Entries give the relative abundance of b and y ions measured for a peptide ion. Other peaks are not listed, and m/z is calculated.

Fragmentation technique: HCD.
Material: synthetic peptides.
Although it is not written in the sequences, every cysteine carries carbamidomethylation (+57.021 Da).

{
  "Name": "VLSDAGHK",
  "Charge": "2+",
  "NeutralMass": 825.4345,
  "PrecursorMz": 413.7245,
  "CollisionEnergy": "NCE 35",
  "mz": [147.113, 213.160, 284.172, 307.648, 341.193, 364.190, 412.230, 527.257, 614.289, 727.373],
  "intensity": [15.0, 21.0, 27.0, 2.0, 14.0, 2.0, 50.0, 12.0, 100.0, 37.0],
  "ann": ["y(1)", "b(2)", "y(2)", "y(6)(2+)", "y(3)", "y(7)(2+)", "y(4)", "y(5)", "y(6)", "y(7)"]
}

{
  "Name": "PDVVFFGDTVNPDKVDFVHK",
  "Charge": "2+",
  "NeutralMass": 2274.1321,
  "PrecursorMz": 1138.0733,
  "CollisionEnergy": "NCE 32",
  "mz": [147.113, 213.087, 284.172, 312.155, 411.224, 530.309, 558.292, 645.336, 705.361, 744.404, 859.431, 872.499, 877.409, 932.965, 978.457, 982.499, 987.526, 1032.033, 1065.021, 1077.525, 1084.579, 1191.568, 1198.621, 1297.690, 1398.738, 1513.765, 1570.786, 1717.854, 1745.838, 1864.923, 1991.975],
  "intensity": [2.6, 45.5, 35.1, 100.0, 44.2, 33.8, 23.4, 11.7, 10.4, 7.8, 6.5, 15.6, 7.8, 14.3, 5.2, 3.9, 2.6, 5.2, 5.2, 2.6, 27.3, 5.2, 16.9, 7.8, 11.7, 5.2, 24.7, 14.3, 5.2, 11.7, 3.9],
  "ann": ["y(1)", "b(2)", "y(2)", "b(3)", "b(4)", "y(4)", "b(5)", "y(5)", "b(6)", "y(6)", "y(15)(2+)", "y(7)", "b(8)", "y(16)(2+)", "b(9)", "y(17)(2+)", "y(8)", "y(18)(2+)", "b(19)(2+)", "b(10)", "y(9)", "b(11)", "y(10)", "y(11)", "y(12)", "y(13)", "y(14)", "y(15)", "b(16)", "y(16)", "b(18)"]
}

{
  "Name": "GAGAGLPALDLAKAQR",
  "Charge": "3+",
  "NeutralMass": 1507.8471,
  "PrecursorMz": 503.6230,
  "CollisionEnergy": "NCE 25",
  "mz": [129.066, 186.087, 257.124, 314.146, 374.215, 427.230, 457.775, 493.293, 502.310, 541.819, 573.347, 598.362, 626.872, 662.391, 686.431, 690.902, 801.458, 1082.632],
  "intensity": [7.0, 11.0, 7.0, 2.0, 1.0, 5.0, 1.0, 1.0, 1.0, 100.0, 2.0, 8.0, 56.0, 9.0, 1.0, 35.0, 2.0, 3.0],
  "ann": ["b(2)", "b(3)", "b(4)", "b(5)", "y(3)", "b(6)", "y(8)(2+)", "y(9)(2+)", "y(4)", "y(10)(2+)", "y(5)", "y(11)(2+)", "y(12)(2+)", "y(13)(2+)", "y(6)", "y(14)(2+)", "y(7)", "y(10)"]
}

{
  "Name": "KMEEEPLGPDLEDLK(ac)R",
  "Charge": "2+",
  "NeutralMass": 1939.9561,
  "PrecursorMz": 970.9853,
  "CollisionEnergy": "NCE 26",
  "mz": [175.119, 260.143, 389.185, 458.309, 518.228, 573.336, 647.271, 647.854, 702.378, 815.462, 857.407, 906.938, 914.429, 1027.542, 1084.563, 1126.509, 1197.647, 1239.593, 1294.700, 1368.635, 1423.743, 1483.662, 1552.785, 1681.828, 1766.852, 1812.868],
  "intensity": [7.0, 3.0, 8.0, 17.0, 9.0, 3.0, 43.0, 11.0, 2.0, 18.0, 19.0, 3.0, 11.0, 28.0, 37.0, 10.0, 8.0, 2.0, 100.0, 3.0, 12.0, 8.0, 9.0, 8.0, 3.0, 3.0],
  "ann": ["y(1)", "b(2)", "b(3)", "y(3)", "b(4)", "y(4)", "b(5)", "y(11)(2+)", "y(5)", "y(6)", "b(7)", "y(15)(2+)", "b(8)", "y(8)", "y(9)", "b(10)", "y(10)", "b(11)", "y(11)", "b(12)", "y(12)", "b(13)", "y(13)", "y(14)", "b(15)", "y(15)"]
}

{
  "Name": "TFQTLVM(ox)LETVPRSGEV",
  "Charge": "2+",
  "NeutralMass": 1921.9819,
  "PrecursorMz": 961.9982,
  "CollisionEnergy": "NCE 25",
  "mz": [249.123, 377.182, 478.230, 547.283, 591.314, 644.336, 690.382, 743.405, 837.417, 837.940, 844.452, 903.459, 950.502, 973.495, 1079.544, 1086.579, 1180.592, 1233.614, 1279.660, 1332.683, 1445.767, 1546.815],
  "intensity": [4.0, 8.0, 9.0, 3.0, 10.0, 100.0, 9.0, 14.0, 6.0, 7.0, 20.0, 1.0, 6.0, 19.0, 5.0, 14.0, 3.0, 30.0, 3.0, 25.0, 6.0, 6.0],
  "ann": ["b(2)", "b(3)", "b(4)", "y(5)", "b(5)", "y(6)", "b(6)", "y(7)", "b(7)", "y(15)(2+)", "y(8)", "b(16)(2+)", "b(8)", "y(9)", "b(9)", "y(10)", "b(10)", "y(11)", "b(11)", "y(12)", "y(13)", "y(14)"]
}

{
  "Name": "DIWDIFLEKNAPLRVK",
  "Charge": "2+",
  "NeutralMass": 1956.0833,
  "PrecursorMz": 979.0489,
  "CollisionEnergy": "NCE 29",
  "mz": [229.118, 530.225, 612.419, 643.309, 657.898, 683.456, 714.440, 771.954, 790.377, 797.499, 856.462, 864.993, 921.535, 925.594, 1054.637, 1167.721, 1314.789],
  "intensity": [44.0, 100.0, 49.0, 18.0, 24.0, 19.0, 70.0, 19.0, 23.0, 21.0, 18.0, 47.0, 15.0, 73.0, 55.0, 51.0, 64.0],
  "ann": ["b(2)", "b(4)", "y(5)", "b(5)", "y(11)(2+)", "y(6)", "y(12)(2+)", "y(13)(2+)", "b(6)", "y(7)", "b(14)(2+)", "y(14)(2+)", "y(15)(2+)", "y(8)", "y(9)", "y(10)", "y(11)"]
}

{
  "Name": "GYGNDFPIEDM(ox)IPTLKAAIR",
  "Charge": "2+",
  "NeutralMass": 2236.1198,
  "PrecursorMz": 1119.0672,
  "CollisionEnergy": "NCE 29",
  "mz": [175.119, 221.092, 359.240, 430.277, 507.183, 558.372, 654.252, 671.456, 772.504, 792.445, 864.389, 865.979, 869.557, 923.493, 975.469, 980.514, 982.641, 1009.025, 1108.458, 1129.676, 1244.703, 1368.578, 1373.746, 1486.830, 1583.883, 1730.951],
  "intensity": [14.0, 3.0, 14.0, 21.0, 11.0, 16.0, 16.0, 4.0, 4.0, 68.0, 5.0, 38.0, 100.0, 7.0, 4.0, 8.0, 12.0, 8.0, 6.0, 17.0, 14.0, 4.0, 20.0, 4.0, 52.0, 4.0],
  "ann": ["y(1)", "b(2)", "y(3)", "y(4)", "b(5)", "y(5)", "b(6)", "y(6)", "y(7)", "y(14)(2+)", "b(8)", "y(15)(2+)", "y(8)", "y(16)(2+)", "b(18)(2+)", "y(17)(2+)", "y(9)", "y(18)(2+)", "b(10)", "y(10)", "y(11)", "b(12)", "y(12)", "y(13)", "y(14)", "y(15)"]
}

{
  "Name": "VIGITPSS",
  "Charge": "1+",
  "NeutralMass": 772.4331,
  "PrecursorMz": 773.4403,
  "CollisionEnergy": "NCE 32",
  "mz": [193.082, 213.160, 270.181, 290.135, 383.265, 391.182, 484.313],
  "intensity": [10.0, 31.0, 52.0, 100.0, 10.0, 53.0, 19.0],
  "ann": ["y(2)", "b(2)", "b(3)", "y(3)", "b(4)", "y(4)", "b(5)"]
}

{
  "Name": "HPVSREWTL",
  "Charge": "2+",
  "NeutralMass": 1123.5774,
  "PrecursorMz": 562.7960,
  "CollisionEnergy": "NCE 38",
  "mz": [132.102, 233.150, 235.119, 334.187, 446.725, 494.267, 497.249, 704.373, 791.405, 890.473, 987.526],
  "intensity": [5.0, 7.0, 33.0, 1.0, 3.0, 3.0, 18.0, 3.0, 29.0, 32.0, 100.0],
  "ann": ["y(1)", "y(2)", "b(2)", "b(3)", "b(7)(2+)", "y(8)(2+)", "b(8)(2+)", "y(5)", "y(6)", "y(7)", "y(8)"]
}